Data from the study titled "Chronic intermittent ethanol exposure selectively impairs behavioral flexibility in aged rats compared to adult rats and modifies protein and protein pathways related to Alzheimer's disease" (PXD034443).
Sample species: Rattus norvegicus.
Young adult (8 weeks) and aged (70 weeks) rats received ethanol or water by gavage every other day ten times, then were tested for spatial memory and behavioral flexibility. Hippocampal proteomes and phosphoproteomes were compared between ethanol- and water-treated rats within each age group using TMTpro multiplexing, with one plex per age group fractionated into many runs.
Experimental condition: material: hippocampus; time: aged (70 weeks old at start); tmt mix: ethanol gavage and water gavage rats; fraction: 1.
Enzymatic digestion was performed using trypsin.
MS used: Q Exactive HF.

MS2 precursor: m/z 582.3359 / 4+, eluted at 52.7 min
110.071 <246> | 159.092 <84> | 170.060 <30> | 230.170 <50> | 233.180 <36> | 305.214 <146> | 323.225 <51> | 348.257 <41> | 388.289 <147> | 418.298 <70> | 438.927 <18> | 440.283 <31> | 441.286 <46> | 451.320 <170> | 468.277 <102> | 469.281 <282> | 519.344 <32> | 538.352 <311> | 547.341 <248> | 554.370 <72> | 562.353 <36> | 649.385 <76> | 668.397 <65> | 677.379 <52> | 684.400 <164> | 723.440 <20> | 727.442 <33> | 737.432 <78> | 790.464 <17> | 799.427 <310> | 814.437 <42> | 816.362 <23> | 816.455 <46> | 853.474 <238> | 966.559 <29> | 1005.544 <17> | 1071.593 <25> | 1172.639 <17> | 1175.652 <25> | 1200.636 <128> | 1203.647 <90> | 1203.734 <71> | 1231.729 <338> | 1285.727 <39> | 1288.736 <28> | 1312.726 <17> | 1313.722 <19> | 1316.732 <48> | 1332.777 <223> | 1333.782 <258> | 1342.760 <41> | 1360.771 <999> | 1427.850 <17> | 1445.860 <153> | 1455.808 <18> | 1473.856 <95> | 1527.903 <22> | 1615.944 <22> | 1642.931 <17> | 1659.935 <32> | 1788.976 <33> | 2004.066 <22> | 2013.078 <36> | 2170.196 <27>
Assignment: (tmtpro)-LEHDK(tmtpro)EIWESK(tmtpro)
Certainty: 0.99
Next best: none
Modifications: a TMTpro tag on the N-terminus, a TMTpro tag on K5 and a TMTpro tag on K11
Chemical formula: C87[13C]21H171N19[15N]6O30
Matched intensity: 73%
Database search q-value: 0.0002
From protein: Golgin B1 (Golgb1, G3V6A8)
Location: 2234-2244
Taxon: Rattus norvegicus
Order not shown by the fragments: none
Fragment ions:
110.071 <246> = imm(H) | 159.092 <84> = imm(W) | 170.060 <30> = n/a | 230.170 <50> = n/a | 233.180 <36> = n/a | 305.214 <146> = cleaved tag | 323.225 <51> = n/a | 348.257 <41> = n/a | 388.289 <147> = n/a | 418.298 <70> = b1 | 438.927 <18> = n/a | 440.283 <31> = n/a | 441.286 <46> = n/a | 451.320 <170> = y1 | 468.277 <102> = n/a | 469.281 <282> = n/a | 519.344 <32> = a2 | 538.352 <311> = y2 | 547.341 <248> = b2 | 554.370 <72> = n/a | 562.353 <36> = internal K(tmtpro)E | 649.385 <76> = y3-H2O | 668.397 <65> = n/a | 677.379 <52> = internal DK(tmtpro)E | 684.400 <164> = b3 | 723.440 <20> = n/a | 727.442 <33> = n/a | 737.432 <78> = b7^2 | 790.464 <17> = internal DK(tmtpro)EI | 799.427 <310> = b4 | 814.437 <42> = internal EHDK(tmtpro) | 816.362 <23> = n/a | 816.455 <46> = n/a | 853.474 <238> = y4 | 966.559 <29> = y5 | 1005.544 <17> = n/a | 1071.593 <25> = n/a | 1172.639 <17> = n/a | 1175.652 <25> = n/a | 1200.636 <128> = n/a | 1203.647 <90> = n/a | 1203.734 <71> = a5 | 1231.729 <338> = b5 | 1285.727 <39> = n/a | 1288.736 <28> = n/a | 1312.726 <17> = n/a | 1313.722 <19> = n/a | 1316.732 <48> = n/a | 1332.777 <223> = a6 | 1333.782 <258> = a6+i | 1342.760 <41> = b6-H2O | 1360.771 <999> = b6 | 1427.850 <17> = n/a | 1445.860 <153> = a7 | 1455.808 <18> = n/a | 1473.856 <95> = b7 | 1527.903 <22> = y7 | 1615.944 <22> = n/a | 1642.931 <17> = y8 | 1659.935 <32> = b8 | 1788.976 <33> = b9 | 2004.066 <22> = n/a | 2013.078 <36> = n/a | 2170.196 <27> = n/a